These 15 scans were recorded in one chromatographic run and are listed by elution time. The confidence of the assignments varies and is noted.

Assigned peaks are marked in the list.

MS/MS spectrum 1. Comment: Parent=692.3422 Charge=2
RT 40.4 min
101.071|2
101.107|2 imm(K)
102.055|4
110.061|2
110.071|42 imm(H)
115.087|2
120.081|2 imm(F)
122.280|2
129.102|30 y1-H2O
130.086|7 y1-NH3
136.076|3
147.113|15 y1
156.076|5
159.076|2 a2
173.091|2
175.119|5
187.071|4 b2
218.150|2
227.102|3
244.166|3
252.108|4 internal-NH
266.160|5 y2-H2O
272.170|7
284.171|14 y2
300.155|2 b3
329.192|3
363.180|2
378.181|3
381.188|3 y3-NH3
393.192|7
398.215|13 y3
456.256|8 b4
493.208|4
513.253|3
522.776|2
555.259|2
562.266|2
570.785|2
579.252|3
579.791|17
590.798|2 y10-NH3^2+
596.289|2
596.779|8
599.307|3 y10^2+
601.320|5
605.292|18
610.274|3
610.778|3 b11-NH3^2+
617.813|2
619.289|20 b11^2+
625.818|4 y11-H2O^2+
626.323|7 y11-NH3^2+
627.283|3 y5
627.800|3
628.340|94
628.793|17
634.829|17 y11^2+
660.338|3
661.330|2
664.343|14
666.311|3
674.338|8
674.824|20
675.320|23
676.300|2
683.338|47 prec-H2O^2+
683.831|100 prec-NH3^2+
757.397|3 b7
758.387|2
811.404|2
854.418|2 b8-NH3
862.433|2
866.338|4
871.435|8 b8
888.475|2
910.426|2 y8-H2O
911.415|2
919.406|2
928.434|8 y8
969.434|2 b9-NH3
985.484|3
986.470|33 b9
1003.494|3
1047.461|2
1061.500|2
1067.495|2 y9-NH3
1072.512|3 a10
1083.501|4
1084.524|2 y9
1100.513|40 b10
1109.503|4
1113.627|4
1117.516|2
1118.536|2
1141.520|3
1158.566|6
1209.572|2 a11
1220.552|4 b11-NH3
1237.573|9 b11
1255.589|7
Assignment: DALRGPFNDNHK
Confidence: secure, 99%
Also possible: none
Bond coverage: 9 of 11
Protein: Pullulanase (pulA, A0A6N2TBN0)
Position in protein: 413-424
Order taken from the database: G5-F7

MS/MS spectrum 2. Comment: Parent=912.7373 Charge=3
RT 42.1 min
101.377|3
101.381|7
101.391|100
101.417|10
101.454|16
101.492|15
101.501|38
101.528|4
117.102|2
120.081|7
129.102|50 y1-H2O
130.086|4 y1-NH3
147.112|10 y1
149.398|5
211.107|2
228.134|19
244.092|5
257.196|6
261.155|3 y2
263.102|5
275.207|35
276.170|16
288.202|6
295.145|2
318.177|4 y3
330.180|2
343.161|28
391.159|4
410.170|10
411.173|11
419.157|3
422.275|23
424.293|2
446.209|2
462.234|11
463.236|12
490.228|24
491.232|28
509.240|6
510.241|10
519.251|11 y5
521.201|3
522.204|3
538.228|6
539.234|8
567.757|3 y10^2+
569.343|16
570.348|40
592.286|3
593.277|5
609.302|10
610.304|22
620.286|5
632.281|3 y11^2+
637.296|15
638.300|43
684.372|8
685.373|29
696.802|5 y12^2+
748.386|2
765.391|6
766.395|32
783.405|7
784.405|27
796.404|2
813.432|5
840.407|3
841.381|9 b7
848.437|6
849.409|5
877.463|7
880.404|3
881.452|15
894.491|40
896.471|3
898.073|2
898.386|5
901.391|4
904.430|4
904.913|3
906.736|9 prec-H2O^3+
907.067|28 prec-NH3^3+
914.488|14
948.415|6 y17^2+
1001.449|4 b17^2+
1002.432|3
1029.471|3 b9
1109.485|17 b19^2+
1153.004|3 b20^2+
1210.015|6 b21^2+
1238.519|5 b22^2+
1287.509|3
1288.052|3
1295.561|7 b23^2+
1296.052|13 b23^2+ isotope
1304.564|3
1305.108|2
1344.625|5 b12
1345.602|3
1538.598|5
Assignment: RAYTAYDTSVTDEERNETDSNGNK
Confidence: probable, 90%
Also possible: none
Bond coverage: 11 of 23
Order taken from the database: R1-D7, T8-S9, V10-D12, R15-E17, T18-D19

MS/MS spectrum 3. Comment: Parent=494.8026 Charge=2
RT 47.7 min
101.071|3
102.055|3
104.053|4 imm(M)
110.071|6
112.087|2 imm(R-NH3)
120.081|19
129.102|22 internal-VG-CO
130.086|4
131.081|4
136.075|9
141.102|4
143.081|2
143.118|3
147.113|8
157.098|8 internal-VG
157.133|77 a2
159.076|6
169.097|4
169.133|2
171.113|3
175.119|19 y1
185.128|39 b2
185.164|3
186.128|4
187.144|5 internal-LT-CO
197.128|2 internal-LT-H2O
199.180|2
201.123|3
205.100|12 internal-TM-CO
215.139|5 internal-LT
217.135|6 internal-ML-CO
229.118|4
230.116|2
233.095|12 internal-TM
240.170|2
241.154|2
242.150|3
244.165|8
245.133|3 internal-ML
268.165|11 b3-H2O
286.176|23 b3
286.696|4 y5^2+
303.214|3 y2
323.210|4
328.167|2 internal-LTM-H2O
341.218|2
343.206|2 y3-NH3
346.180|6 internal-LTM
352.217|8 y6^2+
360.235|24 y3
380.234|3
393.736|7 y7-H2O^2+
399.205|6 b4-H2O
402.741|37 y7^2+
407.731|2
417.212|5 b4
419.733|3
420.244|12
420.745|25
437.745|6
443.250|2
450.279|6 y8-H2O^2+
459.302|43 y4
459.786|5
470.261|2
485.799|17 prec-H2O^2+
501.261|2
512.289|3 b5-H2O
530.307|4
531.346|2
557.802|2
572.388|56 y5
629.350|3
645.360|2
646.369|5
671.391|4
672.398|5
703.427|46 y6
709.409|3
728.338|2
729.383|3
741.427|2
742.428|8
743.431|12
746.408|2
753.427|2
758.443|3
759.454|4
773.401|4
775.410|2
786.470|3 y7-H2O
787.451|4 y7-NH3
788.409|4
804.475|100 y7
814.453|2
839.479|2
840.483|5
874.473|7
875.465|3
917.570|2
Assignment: ALTMLVGKR
Confidence: secure, 99%
Also possible: none
Bond coverage: 7 of 8
Order taken from the database: A1-L2

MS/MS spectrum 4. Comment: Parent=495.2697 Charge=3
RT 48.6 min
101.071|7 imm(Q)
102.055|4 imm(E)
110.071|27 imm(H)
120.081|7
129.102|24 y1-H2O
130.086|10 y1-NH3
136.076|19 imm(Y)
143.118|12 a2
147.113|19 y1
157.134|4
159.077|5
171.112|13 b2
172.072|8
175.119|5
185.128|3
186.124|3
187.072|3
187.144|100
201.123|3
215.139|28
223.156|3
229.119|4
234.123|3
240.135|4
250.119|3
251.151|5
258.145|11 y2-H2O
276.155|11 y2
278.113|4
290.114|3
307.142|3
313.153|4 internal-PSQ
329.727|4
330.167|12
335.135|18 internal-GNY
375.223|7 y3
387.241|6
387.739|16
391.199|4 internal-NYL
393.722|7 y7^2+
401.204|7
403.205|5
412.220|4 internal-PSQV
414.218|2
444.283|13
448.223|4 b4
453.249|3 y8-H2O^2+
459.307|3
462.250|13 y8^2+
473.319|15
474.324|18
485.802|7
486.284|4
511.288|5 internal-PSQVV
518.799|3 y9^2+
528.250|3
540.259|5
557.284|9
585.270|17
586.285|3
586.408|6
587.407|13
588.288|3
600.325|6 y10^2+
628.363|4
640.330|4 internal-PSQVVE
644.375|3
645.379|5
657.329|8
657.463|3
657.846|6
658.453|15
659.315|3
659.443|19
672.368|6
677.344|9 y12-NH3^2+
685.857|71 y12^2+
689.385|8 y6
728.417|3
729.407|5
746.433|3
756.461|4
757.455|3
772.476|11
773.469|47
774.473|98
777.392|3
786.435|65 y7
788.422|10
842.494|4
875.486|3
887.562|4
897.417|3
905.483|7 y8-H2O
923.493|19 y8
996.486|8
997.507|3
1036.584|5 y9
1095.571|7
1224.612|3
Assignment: IGNYLHPSQVVEK
Confidence: secure, 99%
Also possible: none
Bond coverage: 10 of 12
Protein: Lipoprotein (DWX27_21285, A0AAQ0RQA5)
Position in protein: 112-124
Order taken from the database: S8-V10
Probably co-isolated: TLDALGLRK, charge 2, m/z 493.80; its peaks: 215.139 [b2]; 330.167 [b3]; 401.204 [b4]; 473.319 [y4]; 586.408 [y5]

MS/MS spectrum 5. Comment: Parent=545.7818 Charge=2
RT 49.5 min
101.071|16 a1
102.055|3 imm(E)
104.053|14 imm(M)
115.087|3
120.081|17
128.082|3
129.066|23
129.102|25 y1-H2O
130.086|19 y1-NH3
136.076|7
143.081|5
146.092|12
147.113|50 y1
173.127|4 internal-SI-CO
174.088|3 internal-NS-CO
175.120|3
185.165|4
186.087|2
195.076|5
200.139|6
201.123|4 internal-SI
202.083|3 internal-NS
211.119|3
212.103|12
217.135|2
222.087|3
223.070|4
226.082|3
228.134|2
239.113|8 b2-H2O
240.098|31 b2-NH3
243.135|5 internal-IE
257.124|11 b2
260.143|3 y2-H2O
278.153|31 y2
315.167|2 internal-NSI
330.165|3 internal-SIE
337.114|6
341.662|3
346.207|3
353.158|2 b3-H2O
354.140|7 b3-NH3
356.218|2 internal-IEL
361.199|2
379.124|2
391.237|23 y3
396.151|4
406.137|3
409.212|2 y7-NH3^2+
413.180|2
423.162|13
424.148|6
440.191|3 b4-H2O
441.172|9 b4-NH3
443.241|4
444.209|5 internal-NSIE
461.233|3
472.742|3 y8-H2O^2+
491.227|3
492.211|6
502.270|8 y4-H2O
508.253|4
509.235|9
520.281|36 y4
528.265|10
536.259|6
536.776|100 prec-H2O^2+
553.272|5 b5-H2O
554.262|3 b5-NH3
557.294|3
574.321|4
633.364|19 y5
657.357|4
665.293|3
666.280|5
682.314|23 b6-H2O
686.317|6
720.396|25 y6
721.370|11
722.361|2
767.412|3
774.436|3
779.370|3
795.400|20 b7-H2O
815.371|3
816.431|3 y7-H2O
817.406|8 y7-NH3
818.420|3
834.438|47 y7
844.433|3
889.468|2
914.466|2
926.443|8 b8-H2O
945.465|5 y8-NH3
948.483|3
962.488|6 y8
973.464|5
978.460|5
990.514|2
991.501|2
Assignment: QQNSIELMK
Confidence: secure, 99%
Also possible: none
Bond coverage: 8 of 8
Order taken from the database: none

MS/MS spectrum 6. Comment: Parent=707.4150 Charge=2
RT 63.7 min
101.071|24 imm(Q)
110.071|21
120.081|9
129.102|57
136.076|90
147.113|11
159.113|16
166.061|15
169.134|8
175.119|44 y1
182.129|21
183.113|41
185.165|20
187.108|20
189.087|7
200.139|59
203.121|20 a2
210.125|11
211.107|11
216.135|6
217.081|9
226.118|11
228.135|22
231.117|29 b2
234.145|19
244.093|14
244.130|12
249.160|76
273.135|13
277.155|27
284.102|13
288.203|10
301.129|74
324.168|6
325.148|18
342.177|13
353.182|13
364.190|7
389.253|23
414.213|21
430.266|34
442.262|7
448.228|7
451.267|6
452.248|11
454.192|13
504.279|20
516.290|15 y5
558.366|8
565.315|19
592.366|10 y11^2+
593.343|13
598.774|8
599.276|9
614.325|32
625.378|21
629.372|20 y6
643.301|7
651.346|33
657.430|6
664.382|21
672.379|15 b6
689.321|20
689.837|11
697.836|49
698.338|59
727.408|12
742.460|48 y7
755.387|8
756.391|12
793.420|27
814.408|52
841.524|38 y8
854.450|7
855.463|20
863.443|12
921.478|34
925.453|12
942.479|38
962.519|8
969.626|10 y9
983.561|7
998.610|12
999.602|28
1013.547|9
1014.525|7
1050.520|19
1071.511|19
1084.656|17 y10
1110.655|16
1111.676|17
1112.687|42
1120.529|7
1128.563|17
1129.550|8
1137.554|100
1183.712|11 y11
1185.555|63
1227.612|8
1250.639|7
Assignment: MVVDKVILAAQAR
Confidence: probable, 90%
Also possible: none
Bond coverage: 8 of 12
Protein: DNA gyrase subunit B (gyrB, A0A139KTQ8)
Position in protein: 382-394
Order taken from the database: M1-V2, A9-A12
Probably co-isolated: YLSEQEVNYLR, charge 2, m/z 707.35; its peaks: 277.155 [b2]; 288.203 [y2]; 364.190 [b3]; 451.267 [y3]; 565.315 [y4]; 664.382 [y5]; 793.420 [y6]; 921.478 [y7]; 1050.520 [y8]; 1137.554 [y9]; 1250.639 [y10]

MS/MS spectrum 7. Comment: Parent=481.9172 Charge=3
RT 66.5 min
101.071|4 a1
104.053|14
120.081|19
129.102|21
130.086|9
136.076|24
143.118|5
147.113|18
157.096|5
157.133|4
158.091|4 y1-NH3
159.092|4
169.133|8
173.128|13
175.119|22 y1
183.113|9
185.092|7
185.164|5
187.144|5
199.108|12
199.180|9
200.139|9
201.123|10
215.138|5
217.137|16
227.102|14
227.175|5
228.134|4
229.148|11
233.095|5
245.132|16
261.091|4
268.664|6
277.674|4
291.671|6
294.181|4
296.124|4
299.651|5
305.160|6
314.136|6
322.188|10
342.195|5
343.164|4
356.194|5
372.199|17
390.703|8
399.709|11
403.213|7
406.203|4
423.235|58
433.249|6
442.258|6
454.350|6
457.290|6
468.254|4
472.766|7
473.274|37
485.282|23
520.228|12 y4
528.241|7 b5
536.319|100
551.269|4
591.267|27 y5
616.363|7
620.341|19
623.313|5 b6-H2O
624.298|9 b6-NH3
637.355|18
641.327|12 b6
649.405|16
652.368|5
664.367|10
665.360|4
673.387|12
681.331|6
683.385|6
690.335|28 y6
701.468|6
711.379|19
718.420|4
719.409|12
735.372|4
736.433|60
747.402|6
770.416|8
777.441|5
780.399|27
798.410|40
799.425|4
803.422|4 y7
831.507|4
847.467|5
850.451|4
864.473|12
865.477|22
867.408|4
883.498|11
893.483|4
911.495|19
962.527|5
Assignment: QADVNLLVANAC(cam)R
Confidence: probable, 90%
Also possible: none
Bond coverage: 6 of 12
Order taken from the database: Q1-N5, N10-C12

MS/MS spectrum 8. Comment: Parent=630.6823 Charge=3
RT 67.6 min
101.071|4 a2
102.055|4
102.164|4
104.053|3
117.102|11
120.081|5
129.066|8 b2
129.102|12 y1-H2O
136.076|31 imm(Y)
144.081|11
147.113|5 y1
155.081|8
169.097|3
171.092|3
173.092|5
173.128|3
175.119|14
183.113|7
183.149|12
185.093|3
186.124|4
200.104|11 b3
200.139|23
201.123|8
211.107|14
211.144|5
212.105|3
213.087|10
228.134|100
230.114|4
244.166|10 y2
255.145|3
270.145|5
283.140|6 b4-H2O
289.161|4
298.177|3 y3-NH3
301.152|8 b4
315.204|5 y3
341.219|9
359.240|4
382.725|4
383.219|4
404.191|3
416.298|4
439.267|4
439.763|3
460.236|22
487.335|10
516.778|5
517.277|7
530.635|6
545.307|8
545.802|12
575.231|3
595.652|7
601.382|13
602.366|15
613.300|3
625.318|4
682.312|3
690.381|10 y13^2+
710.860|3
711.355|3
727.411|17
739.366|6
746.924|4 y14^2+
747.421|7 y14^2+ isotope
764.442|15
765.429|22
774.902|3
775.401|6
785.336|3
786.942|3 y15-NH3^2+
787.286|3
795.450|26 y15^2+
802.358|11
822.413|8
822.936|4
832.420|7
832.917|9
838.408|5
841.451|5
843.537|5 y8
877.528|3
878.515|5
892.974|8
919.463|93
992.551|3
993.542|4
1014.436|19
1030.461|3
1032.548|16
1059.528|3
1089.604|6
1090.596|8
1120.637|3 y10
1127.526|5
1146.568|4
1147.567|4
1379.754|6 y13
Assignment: AGATPISTANYSSLLKAPK
Confidence: secure, 99%
Also possible: none
Bond coverage: 10 of 18
Order taken from the database: A1-G2, S7-A9, N10-Y11, S12-K16
Probably co-isolated: VQIPGYQDALR, charge 2, m/z 630.34; its peaks: 175.119 [y1]; 228.134 [b2]; 341.219 [b3]; 359.240 [y3]; 822.413 [y7]; 919.463 [y8]; 1032.548 [y9]

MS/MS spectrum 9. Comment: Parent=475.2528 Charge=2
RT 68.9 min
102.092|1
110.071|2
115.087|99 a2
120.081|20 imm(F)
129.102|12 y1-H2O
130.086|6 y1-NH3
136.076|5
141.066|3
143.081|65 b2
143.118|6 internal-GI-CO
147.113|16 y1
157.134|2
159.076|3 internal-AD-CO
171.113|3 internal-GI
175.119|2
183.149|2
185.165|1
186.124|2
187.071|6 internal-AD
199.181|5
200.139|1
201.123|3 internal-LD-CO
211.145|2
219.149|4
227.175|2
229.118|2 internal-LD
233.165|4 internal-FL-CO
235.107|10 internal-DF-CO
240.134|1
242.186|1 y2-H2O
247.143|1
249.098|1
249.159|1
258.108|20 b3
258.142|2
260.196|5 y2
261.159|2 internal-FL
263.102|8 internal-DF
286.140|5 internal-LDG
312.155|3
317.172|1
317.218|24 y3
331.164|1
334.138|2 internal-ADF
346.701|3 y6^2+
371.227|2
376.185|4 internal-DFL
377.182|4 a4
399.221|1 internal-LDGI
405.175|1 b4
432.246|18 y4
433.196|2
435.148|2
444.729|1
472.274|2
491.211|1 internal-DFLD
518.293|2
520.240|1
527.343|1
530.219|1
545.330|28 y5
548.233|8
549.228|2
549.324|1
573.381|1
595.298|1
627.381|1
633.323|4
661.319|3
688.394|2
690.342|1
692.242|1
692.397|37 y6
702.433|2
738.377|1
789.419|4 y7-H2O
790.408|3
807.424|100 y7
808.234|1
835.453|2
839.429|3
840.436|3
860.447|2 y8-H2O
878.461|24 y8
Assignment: AADFLDGIK
Confidence: secure, 99%
Also possible: none
Bond coverage: 8 of 8
Order taken from the database: none

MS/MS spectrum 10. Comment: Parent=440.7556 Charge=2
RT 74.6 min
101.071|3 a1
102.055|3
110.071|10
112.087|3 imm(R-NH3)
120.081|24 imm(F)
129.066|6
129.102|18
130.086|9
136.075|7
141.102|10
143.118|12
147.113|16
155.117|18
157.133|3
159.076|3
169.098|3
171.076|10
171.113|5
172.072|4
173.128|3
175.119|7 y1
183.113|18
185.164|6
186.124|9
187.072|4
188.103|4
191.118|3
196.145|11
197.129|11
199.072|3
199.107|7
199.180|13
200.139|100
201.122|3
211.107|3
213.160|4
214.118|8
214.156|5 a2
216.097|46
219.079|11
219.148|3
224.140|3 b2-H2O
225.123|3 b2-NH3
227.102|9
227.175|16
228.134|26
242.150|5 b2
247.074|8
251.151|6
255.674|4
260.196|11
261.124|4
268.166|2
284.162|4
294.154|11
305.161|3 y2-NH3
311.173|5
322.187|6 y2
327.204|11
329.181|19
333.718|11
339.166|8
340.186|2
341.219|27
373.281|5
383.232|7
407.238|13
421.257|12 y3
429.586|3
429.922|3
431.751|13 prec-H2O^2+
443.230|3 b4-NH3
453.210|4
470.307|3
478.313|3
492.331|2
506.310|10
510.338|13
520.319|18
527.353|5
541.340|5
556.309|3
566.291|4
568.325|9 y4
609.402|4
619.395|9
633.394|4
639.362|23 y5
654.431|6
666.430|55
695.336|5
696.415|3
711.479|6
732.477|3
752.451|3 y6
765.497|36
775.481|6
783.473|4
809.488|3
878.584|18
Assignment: QLAFVFR
Confidence: probable, 90%
Also possible: none
Bond coverage: 6 of 6
Order taken from the database: none
Probably co-isolated: NITNLVGVHLLK, charge 3, m/z 440.94; its peaks: 147.113 [y1]; 228.134 [b2]; 260.196 [y2]; 329.181 [b3]; 373.281 [y3]; 510.338 [y4]; 556.309 [b5]; 666.430 [y6]; 765.497 [y7]; 878.584 [y8]

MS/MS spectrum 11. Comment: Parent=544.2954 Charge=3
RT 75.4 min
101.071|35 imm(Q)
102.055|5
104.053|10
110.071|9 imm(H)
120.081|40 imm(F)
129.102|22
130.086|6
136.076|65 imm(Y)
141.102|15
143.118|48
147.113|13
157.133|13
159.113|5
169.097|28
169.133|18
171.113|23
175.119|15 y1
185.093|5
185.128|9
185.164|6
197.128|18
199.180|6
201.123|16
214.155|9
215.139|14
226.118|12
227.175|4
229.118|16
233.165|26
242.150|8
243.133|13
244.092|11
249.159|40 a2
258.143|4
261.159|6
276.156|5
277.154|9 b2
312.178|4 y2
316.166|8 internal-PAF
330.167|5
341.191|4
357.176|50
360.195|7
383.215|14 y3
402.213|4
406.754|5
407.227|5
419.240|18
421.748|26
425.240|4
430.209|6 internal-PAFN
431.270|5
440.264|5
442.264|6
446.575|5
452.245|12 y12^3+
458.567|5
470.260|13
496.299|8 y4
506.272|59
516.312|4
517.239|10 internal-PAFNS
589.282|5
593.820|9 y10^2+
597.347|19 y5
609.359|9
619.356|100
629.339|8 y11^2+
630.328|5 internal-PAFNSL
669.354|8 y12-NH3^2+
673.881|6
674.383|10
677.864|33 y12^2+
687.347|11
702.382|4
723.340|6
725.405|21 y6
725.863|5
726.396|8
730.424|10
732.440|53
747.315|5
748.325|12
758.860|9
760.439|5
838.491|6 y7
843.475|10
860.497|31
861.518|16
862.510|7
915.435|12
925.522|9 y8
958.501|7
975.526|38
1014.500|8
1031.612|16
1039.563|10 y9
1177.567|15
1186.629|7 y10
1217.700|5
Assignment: LYPAFNSLQTLAHR
Confidence: secure, 99%
Also possible: none
Bond coverage: 12 of 13
Order taken from the database: L1-Y2
Probably co-isolated: IDQIISPFR, charge 2, m/z 544.81; its peaks: 229.118 [b2]; 357.176 [b3]; 419.240 [y3]; 470.260 [b4]; 506.272 [y4]; 619.356 [y5]; 732.440 [y6]; 860.497 [y7]; 975.526 [y8]

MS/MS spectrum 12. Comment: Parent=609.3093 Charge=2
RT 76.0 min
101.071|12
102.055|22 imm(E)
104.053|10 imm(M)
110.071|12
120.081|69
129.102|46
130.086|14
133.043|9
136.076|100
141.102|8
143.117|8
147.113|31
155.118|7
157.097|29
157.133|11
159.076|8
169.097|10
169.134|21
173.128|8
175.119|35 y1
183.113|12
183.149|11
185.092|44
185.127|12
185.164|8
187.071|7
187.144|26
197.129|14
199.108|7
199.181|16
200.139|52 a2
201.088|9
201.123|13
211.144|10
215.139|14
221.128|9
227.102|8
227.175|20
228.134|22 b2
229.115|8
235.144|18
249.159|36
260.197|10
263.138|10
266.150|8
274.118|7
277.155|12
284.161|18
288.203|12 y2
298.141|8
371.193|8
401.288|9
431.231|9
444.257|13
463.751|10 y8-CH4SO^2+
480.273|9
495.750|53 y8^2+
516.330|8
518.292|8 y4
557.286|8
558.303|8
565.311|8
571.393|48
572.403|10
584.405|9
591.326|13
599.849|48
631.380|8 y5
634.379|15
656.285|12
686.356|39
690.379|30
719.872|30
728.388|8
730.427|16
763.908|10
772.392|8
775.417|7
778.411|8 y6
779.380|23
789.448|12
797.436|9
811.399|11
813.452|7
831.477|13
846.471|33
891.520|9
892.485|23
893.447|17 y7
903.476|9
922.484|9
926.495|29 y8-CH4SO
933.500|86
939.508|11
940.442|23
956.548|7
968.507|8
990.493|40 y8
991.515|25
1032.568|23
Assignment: NLPDM(ox)LTELR
Confidence: probable, 90%
Also possible: none
Bond coverage: 7 of 9
Protein: UDP-3-O-acylglucosamine N-acyltransferase (lpxD, A0A139LFS3)
Position in protein: 322-331
Order taken from the database: N1-L2, T7-E8

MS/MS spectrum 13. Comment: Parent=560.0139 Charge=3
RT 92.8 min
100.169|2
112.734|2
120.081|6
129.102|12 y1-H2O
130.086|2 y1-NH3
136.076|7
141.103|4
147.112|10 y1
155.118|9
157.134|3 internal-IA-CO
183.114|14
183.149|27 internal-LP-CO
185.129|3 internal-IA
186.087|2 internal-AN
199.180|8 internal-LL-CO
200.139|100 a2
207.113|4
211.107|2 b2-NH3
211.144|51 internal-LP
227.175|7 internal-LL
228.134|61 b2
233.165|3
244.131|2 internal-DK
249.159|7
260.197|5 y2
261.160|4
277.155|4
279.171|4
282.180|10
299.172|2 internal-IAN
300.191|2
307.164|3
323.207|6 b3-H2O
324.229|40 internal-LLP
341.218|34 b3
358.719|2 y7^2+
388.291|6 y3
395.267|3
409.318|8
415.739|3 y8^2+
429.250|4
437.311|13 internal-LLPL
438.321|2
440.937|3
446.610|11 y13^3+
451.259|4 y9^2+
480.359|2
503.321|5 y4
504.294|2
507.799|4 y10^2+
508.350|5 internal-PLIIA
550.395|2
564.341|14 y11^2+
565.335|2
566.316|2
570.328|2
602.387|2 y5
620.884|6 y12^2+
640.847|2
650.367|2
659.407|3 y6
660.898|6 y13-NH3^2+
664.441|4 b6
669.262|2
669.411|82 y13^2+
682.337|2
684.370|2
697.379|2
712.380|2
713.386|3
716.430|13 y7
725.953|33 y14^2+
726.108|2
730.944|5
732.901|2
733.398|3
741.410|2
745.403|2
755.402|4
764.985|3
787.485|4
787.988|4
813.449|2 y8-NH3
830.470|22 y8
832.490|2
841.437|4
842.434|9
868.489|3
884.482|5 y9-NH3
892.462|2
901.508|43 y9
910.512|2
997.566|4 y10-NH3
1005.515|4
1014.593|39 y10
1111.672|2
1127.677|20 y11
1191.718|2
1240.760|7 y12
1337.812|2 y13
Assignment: NLLPLIIANGGVDKIK
Confidence: secure, 99%
Also possible: none
Bond coverage: 14 of 15
Order taken from the database: N1-L2

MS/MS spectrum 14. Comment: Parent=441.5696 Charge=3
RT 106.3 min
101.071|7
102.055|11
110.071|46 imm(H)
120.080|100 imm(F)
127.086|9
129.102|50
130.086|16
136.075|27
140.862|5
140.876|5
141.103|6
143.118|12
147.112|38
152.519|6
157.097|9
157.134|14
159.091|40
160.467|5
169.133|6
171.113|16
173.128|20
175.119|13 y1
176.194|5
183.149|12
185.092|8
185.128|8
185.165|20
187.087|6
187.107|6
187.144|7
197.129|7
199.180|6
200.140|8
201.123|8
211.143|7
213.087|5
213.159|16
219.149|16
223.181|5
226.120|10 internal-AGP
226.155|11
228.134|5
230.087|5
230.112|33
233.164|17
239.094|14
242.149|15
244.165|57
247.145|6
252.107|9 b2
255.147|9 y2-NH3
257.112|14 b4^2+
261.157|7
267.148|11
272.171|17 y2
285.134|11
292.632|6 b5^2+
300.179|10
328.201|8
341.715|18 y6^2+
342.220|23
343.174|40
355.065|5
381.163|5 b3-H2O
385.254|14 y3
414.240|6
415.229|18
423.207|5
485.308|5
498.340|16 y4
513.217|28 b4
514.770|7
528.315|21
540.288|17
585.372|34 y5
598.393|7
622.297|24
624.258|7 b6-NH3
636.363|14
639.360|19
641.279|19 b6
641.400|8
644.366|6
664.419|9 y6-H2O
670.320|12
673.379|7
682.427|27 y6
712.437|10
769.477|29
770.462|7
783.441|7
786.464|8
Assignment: HNFNAGPSILPR
Confidence: secure, 99%
Also possible: none
Bond coverage: 9 of 11
Order taken from the database: H1-N2, F3-N4

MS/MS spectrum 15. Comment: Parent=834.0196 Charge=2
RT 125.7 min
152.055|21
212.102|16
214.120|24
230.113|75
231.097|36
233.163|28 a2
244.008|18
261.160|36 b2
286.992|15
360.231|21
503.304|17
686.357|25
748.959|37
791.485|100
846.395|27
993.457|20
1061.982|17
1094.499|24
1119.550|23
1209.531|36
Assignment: FIPPIRRIAIETLK
Confidence: uncertain, 60%
Also possible: none
Probably co-isolated: LFVVDTFC(cam)GANPATR, charge 2, m/z 834.41; its peaks: 360.231 [b3]; 686.357 [y7]; 993.457 [y9]; 1094.499 [y10]; 1209.531 [y11]

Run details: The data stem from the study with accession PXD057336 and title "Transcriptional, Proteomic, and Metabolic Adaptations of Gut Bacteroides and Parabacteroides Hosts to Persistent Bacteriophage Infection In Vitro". Digestion protease: trypsin. Fragment spectra were generated by HCD and measured on Orbitrap Exploris 480.